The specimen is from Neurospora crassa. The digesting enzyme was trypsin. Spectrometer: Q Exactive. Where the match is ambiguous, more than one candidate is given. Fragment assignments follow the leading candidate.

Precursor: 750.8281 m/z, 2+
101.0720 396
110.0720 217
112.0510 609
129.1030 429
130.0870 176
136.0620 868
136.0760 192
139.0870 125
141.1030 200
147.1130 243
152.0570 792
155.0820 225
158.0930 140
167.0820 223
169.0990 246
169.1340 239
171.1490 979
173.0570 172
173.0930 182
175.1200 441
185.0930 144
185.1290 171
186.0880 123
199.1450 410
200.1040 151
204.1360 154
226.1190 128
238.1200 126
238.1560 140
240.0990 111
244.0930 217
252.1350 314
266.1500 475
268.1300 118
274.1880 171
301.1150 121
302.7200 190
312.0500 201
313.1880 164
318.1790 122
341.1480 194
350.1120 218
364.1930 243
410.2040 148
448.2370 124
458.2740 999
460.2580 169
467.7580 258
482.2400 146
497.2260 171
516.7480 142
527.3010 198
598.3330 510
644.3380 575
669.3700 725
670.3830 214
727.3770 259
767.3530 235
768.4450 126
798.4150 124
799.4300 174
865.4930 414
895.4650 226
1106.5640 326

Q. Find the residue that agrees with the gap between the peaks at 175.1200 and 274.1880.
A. It works out to 99.0680, which fits valine (V) (residue mass 99.0684).

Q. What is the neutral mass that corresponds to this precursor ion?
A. The expression (m/z − 1.00728) × 2 evaluates to 1499.642 Da.

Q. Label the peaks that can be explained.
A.
- y1-NH3, 158.09
- a2, 171.15
- y1, 175.12
- b2, 199.15
- b3-H2O, 238.16
- y2, 274.19
- y4, 458.27
- y9++, 482.24
- y10-H3PO4++, 516.75
- y5-H3PO4, 527.30
- y6-H3PO4, 598.33
- y7-H3PO4, 669.37
- y7, 767.35
- y8-H3PO4, 768.45
- y9-H3PO4, 865.49

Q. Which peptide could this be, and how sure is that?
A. VVGDS(ph)PVAAS(ph)PSVR
Estimated confidence: 99%
Close rivals: nothing close